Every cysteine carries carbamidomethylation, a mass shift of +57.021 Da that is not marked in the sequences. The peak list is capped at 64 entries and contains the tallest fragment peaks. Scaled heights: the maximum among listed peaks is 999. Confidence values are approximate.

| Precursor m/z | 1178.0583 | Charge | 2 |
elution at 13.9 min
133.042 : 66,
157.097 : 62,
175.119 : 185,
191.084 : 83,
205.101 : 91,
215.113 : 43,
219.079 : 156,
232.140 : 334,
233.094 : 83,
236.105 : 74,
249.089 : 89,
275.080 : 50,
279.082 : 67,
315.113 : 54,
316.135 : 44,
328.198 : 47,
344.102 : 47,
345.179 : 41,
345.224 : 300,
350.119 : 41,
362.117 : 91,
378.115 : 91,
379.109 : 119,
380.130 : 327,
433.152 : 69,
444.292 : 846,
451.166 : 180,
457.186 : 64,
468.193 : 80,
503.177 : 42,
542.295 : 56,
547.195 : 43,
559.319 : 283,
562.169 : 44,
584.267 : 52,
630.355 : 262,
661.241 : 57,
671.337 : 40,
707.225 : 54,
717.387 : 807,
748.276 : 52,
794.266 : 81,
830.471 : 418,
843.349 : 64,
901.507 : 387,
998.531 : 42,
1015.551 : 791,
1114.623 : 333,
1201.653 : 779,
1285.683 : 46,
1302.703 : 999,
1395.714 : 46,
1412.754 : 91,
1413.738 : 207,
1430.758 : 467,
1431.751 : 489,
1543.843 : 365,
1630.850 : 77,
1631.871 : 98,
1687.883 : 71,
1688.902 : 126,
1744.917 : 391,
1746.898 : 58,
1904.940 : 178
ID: TMM(+15.99)ACGGSIQTSVNALSADVLGR, probability 55% or TM(+15.99)MACGGSIQTSVNALSADVLGR, probability 40%
Localization is not certain.
Neutral mass: 2354.102 Da
Explained peaks, taking the likeliest candidate:
133.042  C(cam) immonium
175.119  y1
191.084  internal M(+15.99)A-CO
205.101  a2
215.113  y2-NH3
219.079  internal M(+15.99)A
232.140  y2
233.094  b2
275.080  internal CGG
279.082  internal MM(+15.99)
316.135  b3-CH4SO
328.198  y3-NH3
345.224  y3
350.119  internal MM(+15.99)A
362.117  b3-H2O
379.109  internal M(+15.99)AC
380.130  b3
433.152  b4-H2O
444.292  y4
451.166  b4
542.295  y5-NH3
547.195  b5-CH4SO
559.319  y5
630.355  y6
661.241  b7-CH4SO
707.225  b7-H2O
717.387  y7
748.276  b8-CH4SO
794.266  b8-H2O
830.471  y8
901.507  y9
998.531  y10-NH3
1015.551  y10
1114.623  y11
1201.653  y12
1285.683  y13-NH3
1302.703  y13
1412.754  y14-H2O
1413.738  y14-NH3
1430.758  y14
1431.751  y14 13C
1543.843  y15
1687.883  y17
1744.917  y18
1904.940  y19

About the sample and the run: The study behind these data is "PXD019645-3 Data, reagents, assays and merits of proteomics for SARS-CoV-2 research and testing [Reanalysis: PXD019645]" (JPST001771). Sample conditions: material: cells. The protease used was trypsin. The instrument was Orbitrap Fusion Lumos.